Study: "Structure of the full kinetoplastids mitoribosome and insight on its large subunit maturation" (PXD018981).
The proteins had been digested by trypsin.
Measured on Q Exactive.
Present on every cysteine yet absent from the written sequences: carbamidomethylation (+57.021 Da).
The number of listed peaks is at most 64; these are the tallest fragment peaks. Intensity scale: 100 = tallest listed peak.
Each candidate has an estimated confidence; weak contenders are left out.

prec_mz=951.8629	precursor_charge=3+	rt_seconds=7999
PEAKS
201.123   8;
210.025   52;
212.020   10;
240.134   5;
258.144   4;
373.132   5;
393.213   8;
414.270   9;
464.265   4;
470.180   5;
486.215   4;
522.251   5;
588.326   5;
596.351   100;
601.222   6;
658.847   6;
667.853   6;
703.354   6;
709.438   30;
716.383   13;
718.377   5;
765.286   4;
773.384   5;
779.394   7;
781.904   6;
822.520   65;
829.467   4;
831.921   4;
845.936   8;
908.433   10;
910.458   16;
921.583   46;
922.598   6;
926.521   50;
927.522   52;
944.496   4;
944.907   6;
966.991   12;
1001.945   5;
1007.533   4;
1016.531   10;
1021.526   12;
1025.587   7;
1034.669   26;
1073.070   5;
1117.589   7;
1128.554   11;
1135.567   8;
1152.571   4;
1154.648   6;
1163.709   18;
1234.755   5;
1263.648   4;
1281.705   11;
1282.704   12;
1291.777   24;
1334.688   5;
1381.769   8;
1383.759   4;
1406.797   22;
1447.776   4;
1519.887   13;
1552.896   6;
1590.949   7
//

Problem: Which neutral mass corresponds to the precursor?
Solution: Subtract 1.00728 from the m/z and multiply the result by 3: 2852.567 Da.

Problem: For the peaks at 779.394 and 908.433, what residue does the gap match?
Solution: Taking the difference yields 129.039, in agreement with glutamate (E), residue mass 129.043.

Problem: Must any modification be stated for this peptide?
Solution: No.

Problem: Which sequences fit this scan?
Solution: VTGYTKEEINKALDGAELVLIPAGVPR
Posterior probability: 0.99

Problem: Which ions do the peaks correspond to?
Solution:
ion	m/z
b2	201.123
b3-H2O	240.134
b3	258.144
DGAE internal	373.132
YTK internal	393.213
EEIN internal	486.215
b5	522.251
y6	596.351
b12-H2O^2+	658.847
b12^2+	667.853
y7	709.438
b14-NH3^2+	773.384
b7	779.394
b14^2+	781.904
y8	822.520
b16^2+	845.936
b8	908.433
b17^2+	910.458
y9	921.583
b18^2+	966.991
b19-H2O^2+	1007.533
b19^2+	1016.531
b9	1021.526
y10	1034.669
b20^2+	1073.070
b10	1135.567
y11	1163.709
y12	1234.755
b11	1263.648
b25-H2O^2+	1282.704
y13	1291.777
b12	1334.688
y14	1406.797
b13	1447.776
y15	1519.887
y16	1590.949

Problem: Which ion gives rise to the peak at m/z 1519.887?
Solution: The peak at m/z 1519.887 belongs to y15, i.e. the last 15 residues (LDGAELVLIPAGVPR), charge 1+.

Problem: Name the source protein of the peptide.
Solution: Malate dehydrogenase (C4B63_47g34, A0A2V2V5K2, Trypanosoma cruzi), residues 62 to 88; the same sequence is also encoded elsewhere (other genes: 2).